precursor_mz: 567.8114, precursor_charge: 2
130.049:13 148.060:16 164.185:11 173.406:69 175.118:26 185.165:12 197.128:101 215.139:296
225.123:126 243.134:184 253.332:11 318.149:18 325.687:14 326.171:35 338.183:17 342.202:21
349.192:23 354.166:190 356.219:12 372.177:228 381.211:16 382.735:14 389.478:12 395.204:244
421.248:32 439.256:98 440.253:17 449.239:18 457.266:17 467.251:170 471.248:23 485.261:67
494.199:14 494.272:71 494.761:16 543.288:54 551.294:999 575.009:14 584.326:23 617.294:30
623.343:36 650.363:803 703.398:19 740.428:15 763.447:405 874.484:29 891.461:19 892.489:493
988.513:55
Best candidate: Q[Deamidated]LEIVGVGYR
Assignment confidence: very strong
Modified residues: deamidation on Q1
Molecular formula: C51H83N13O16
Theoretical neutral mass: 1133.6081 Da
Mass error: +0.2 ppm
Share of listed intensity explained: 85%
Cleavages seen: 8 of 9
From protein: Large ribosomal subunit protein uL6 (rplF, A0A0D8FYR3)
Organism: Ferrimicrobium acidiphilum
Observed mass: 1133.608 Da
Stretches of unproven order: Q1-L2
Explained peaks: 175.118: y1+; 338.183: y2+; 395.204: y3+; 494.272: y4+; 551.294: y5+; 650.363: y6+; 325.687: y6++; 763.447: y7+; 892.489: y8+; 243.134: b2+; 372.177: b3+; 485.261: b4+; 584.326: b5+; 874.484: y8-H2O+; 225.123: b2-H2O+; 354.166: b3-H2O+; 467.251: b4-H2O+; 623.343: b6-H2O+; 215.139: a2+; 457.266: a4+; 342.202: int(EIV); 356.219: int(LEI)

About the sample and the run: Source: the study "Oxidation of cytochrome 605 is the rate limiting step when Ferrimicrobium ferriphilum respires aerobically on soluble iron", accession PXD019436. The material is from Ferrimicrobium acidiphilum DSM 19497. The digesting enzyme was trypsin. Spectra were recorded on Orbitrap Fusion using HCD fragmentation.